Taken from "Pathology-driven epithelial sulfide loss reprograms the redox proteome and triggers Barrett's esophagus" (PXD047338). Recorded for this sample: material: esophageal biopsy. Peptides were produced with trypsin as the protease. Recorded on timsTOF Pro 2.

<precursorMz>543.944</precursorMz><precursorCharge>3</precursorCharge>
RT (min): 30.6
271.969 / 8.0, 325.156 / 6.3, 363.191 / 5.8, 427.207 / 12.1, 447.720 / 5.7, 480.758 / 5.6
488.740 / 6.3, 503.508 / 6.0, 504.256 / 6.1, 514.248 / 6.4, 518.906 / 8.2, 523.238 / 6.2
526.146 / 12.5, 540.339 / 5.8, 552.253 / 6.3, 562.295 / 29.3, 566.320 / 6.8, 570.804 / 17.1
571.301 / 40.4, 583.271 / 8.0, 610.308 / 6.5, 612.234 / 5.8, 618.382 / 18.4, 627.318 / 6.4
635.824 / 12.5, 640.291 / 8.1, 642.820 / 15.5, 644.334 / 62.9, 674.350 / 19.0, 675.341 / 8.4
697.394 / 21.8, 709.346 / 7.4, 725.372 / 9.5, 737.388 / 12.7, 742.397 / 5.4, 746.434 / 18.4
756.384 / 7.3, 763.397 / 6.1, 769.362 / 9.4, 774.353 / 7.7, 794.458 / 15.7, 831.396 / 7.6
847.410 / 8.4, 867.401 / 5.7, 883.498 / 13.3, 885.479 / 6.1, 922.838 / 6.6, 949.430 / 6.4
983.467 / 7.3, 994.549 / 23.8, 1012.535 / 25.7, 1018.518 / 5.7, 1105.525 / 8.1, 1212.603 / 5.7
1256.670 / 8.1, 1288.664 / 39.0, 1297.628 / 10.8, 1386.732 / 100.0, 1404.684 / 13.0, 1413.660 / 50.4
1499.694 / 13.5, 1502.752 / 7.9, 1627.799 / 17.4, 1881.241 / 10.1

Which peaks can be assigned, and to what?
y5 = 618.382; y6 +Q = 746.434; y7 +H = 883.498; y8 +E = 1012.535; y9++ +Q = 570.804; y10++ +F = 644.334; y11 +V = 1386.732; y9-NH3++ = 562.295; y10-NH3++ = 635.824; b3-H2O = 325.156

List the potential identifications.
1. ENVFQEHQTLKEK [99%]

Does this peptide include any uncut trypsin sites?
1, namely after K11.

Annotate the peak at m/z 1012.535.
For m/z 1012.535, the assignment is y8: the last 8 residues (EHQTLKEK), charge 1+.